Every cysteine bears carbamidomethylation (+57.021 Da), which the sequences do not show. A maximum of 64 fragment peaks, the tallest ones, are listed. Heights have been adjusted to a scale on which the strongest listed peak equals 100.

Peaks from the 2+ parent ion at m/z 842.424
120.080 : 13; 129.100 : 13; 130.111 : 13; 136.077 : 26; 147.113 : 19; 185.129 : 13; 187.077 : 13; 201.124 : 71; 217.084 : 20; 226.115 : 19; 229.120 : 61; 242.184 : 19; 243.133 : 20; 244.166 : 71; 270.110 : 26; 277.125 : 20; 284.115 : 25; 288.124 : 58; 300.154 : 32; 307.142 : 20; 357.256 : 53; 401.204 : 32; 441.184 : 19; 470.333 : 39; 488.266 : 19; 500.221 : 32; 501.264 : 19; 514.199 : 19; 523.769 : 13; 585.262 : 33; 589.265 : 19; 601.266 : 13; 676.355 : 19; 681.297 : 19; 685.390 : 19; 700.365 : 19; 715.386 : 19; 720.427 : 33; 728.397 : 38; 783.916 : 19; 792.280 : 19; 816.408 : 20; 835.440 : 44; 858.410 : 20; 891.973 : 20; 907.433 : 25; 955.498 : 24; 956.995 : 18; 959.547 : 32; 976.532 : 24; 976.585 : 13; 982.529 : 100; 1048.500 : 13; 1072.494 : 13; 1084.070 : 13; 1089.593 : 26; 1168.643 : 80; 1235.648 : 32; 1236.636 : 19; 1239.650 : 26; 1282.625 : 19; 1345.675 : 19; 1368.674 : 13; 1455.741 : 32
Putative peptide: DISEASVFDSYILPK, secure
Modified residues: none
Calculated mass: 1682.8403 Da
Intensity explained: 45%
Backbone bonds with an ion: 10 of 14
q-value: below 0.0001
Protein: 40S ribosomal protein S26 (A0A8C2CIB2)
Neutral mass: 1682.833 Da
Residues the ladder does not order: D1-I2, S3-E4, S6-V7, S10-Y11
Peaks accounted for:
120.080 : 13 imm. F; 129.100 : 13 ?; 130.111 : 13 ?; 136.077 : 26 imm. Y; 147.113 : 19 y1; 185.129 : 13 ?; 187.077 : 13 ?; 201.124 : 71 a2; 217.084 : 20 internal-SE; 226.115 : 19 ?; 229.120 : 61 b2; 242.184 : 19 ?; 243.133 : 20 ?; 244.166 : 71 y2; 270.110 : 26 ?; 277.125 : 20 ?; 284.115 : 25 ?; 288.124 : 58 ?; 300.154 : 32 ?; 307.142 : 20 ?; 357.256 : 53 y3; 401.204 : 32 internal-ISEA; 441.184 : 19 ?; 470.333 : 39 y4; 488.266 : 19 ?; 500.221 : 32 ?; 501.264 : 19 ?; 514.199 : 19 ?; 523.769 : 13 ?; 585.262 : 33 b6-H2O; 589.265 : 19 ?; 601.266 : 13 ?; 676.355 : 19 y12-NH3 2+; 681.297 : 19 ?; 685.390 : 19 ?; 700.365 : 19 ?; 715.386 : 19 ?; 720.427 : 33 y6; 728.397 : 38 ?; 783.916 : 19 ?; 792.280 : 19 ?; 816.408 : 20 ?; 835.440 : 44 y7; 858.410 : 20 ?; 891.973 : 20 ?; 907.433 : 25 ?; 955.498 : 24 ?; 956.995 : 18 ?; 959.547 : 32 ?; 976.532 : 24 ?; 976.585 : 13 ?; 982.529 : 100 y8; 1048.500 : 13 ?; 1072.494 : 13 ?; 1084.070 : 13 ?; 1089.593 : 26 ?; 1168.643 : 80 y10; 1235.648 : 32 ?; 1236.636 : 19 ?; 1239.650 : 26 y11; 1282.625 : 19 ?; 1345.675 : 19 ?; 1368.674 : 13 ?; 1455.741 : 32 y13

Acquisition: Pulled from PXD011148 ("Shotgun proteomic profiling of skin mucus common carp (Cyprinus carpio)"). Origin (species): Cyprinus carpio. The sample: material: skin mucus; treatment: Ichthyophthirius multifiliis exposure by cohabitation; time: 1 day post-exposure; group: exposed 1 day. The protease used was trypsin. Instrument used: TripleTOF 5600.